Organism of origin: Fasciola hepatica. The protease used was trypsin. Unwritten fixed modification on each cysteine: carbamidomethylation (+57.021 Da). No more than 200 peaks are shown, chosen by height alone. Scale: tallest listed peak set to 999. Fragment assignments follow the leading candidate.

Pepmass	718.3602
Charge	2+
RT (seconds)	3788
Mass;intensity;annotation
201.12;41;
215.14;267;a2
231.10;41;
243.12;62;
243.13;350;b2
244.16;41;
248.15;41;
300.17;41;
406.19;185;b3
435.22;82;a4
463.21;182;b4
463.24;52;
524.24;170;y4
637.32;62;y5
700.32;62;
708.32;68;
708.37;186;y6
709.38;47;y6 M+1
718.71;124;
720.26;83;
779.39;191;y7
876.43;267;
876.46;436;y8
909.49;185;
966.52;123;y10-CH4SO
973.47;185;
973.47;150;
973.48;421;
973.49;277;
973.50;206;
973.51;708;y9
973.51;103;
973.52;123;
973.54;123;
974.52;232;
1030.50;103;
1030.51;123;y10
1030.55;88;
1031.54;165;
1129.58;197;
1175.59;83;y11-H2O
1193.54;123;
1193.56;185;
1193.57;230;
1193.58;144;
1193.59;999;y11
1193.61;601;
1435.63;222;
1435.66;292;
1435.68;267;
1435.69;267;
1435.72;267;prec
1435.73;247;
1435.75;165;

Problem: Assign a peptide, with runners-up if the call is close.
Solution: IEYGPPAALM(ox)ETK (0.99)

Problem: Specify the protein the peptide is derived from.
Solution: Multidrug resistance protein 2 (D915_007347, A0A4E0RJS6), residues 1235 to 1247.